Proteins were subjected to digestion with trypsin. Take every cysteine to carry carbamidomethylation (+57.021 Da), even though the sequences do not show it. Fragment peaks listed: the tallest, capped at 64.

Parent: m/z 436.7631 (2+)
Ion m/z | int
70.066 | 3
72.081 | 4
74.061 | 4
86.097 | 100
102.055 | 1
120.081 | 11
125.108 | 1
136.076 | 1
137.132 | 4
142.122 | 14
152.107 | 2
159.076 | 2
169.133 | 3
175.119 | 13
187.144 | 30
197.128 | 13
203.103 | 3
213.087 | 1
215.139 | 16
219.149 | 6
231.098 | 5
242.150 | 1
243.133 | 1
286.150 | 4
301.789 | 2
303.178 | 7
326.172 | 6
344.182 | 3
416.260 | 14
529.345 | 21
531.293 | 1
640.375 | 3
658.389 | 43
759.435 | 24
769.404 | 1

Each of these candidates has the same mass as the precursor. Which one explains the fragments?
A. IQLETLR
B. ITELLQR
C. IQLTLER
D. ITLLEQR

Option: B; peptide: ITELLQR. Matches among the b and y ions: 3 for A, 8 for B, 3 for C and 5 for D.

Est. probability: 0.99
Peaks accounted for: 175.119 y1; 303.178 y2; 416.260 y3; 529.345 y4; 658.389 y5; 759.435 y6; 215.139 b2; 344.182 b3; 286.150 y2-NH3; 640.375 y5-H2O; 197.128 b2-H2O; 326.172 b3-H2O; 187.144 a2; 203.103 internal-TE-CO; 213.087 internal-TE-H2O; 231.098 internal-TE; 242.150 internal-LQ; 243.133 internal-EL; 74.061 imm T; 86.097 imm L/I; 102.055 imm E